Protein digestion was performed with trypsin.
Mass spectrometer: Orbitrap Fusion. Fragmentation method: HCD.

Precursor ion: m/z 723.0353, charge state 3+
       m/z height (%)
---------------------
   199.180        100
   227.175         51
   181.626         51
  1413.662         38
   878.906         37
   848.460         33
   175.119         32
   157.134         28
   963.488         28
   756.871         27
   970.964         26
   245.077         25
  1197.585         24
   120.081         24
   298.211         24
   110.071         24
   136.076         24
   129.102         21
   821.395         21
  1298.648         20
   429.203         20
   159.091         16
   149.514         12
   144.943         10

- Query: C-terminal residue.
  K = lysine.

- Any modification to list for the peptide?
  No modifications to list.

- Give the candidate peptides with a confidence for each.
  LIAIDEVDTSFDFRPSVDK - confident, 99%

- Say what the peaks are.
  imm F 120.081 | y1-H2O 129.102 | a2 199.180 | b2 227.175 | int DE 245.077 | b3 298.211 | y13^2 756.871 | y14^2 821.395 | y7 848.460 | y15^2 878.906 | y8 963.488 | y17^2 970.964 | y10 1197.585 | y11 1298.648 | y12 1413.662